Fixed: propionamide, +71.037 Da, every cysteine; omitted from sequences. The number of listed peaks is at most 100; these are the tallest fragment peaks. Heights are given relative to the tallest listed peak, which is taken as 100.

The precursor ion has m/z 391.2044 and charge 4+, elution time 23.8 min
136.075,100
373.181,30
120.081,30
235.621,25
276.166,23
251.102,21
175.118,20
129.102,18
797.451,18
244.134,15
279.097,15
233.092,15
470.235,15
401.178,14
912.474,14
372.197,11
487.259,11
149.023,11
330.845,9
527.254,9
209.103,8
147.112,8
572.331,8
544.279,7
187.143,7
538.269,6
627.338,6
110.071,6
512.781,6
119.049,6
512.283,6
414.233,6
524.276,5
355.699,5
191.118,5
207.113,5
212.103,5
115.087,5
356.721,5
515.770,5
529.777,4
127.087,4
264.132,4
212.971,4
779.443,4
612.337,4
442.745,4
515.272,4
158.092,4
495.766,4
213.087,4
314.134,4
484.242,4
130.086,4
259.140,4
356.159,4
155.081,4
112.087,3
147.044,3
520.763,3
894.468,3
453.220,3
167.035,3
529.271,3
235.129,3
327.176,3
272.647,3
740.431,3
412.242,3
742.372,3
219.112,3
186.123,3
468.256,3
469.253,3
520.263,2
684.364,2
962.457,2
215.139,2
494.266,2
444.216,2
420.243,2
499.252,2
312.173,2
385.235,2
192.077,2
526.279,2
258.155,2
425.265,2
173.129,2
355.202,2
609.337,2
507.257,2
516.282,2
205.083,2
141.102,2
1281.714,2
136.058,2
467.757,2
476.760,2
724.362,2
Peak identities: 175.118 y1; 276.166 y2; 487.259 y4; 244.134 y4++; 544.279 y5; 272.647 y5++; 279.097 b2; 453.220 b8++; 538.269 b10++; 158.092 y1-NH3; 258.155 y2-H2O; 259.140 y2-NH3; 372.197 y3-H2O; 373.181 y3-NH3; 469.253 y4-H2O; 470.235 y4-NH3; 235.129 y4-H2O++; 235.621 y4-NH3++; 527.254 y5-NH3; 264.132 y5-NH3++; 444.216 b8-H2O++; 529.271 b10-H2O++; 251.102 a2; 127.087 GP-CO internal; 155.081 GP internal; 186.123 GK internal; 187.143 TL-CO internal; 212.103 PN internal; 213.087 PD internal; 215.139 TL internal; 314.134 PDT internal; 484.242 PDTLG internal; 112.087 R-NH3 immonium; 136.075 Y immonium
Proposed sequence: YDGKKPDTLGPNTR (confidence 0.90)
Monoisotopic mass: 1560.7896 Da | Precursor mass error: -0.7 ppm | Intensity explained: 53% | Measured neutral mass: 1560.788 Da

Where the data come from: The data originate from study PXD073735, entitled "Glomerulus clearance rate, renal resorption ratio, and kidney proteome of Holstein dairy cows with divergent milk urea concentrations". Material from Bos taurus was analysed. The peptides result from digestion with trypsin. The experiment used Q Exactive HF as its mass spectrometer.